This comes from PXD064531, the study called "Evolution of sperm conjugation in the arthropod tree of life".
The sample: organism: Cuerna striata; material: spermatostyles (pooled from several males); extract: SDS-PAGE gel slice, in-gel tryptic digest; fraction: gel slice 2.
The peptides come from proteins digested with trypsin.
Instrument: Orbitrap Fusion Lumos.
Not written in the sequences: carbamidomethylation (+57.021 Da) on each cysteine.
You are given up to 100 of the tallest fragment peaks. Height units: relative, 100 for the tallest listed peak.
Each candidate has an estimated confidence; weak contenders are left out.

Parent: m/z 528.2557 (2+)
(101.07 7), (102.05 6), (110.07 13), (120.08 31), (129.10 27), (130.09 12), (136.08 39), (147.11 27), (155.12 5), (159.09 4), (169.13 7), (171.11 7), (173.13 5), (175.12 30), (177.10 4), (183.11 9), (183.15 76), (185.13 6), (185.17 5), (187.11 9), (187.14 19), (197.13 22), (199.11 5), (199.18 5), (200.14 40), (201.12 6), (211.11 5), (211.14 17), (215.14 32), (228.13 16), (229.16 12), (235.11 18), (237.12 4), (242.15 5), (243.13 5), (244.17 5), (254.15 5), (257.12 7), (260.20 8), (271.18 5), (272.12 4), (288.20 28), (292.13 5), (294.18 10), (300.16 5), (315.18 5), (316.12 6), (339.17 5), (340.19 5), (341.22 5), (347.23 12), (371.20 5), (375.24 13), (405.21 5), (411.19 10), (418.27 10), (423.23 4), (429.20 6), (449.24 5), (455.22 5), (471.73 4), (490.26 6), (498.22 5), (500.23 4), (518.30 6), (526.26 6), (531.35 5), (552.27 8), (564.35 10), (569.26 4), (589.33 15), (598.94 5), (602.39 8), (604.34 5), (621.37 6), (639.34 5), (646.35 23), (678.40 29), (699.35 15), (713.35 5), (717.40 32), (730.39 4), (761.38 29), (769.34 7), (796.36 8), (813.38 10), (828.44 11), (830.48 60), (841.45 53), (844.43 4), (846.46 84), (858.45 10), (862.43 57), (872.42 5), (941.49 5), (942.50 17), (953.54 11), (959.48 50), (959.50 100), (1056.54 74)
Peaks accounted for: a1 at 102.05, imm F at 120.08, y1-H2O at 129.10, y1-NH3 at 130.09, y1 at 147.11, a2 at 215.14, b2 at 243.13, y2 at 294.18, b3-H2O at 339.17, y3-H2O at 405.21, y3 at 423.23, y7-NH3++ at 455.22, y4 at 552.27, y6-NH3 at 796.36, y6 at 813.38
Sequences that fit:
- EINFEEFK (90%)
Chemical formula: C49H70N10O16
Theoretical neutral mass: 1054.4971 Da
Precursor error: -0.3 ppm
Backbone bonds with an ion: 5 of 7
Precursor neutral mass: 1054.497 Da
Stretches of unproven order: E1-I2, N3-F4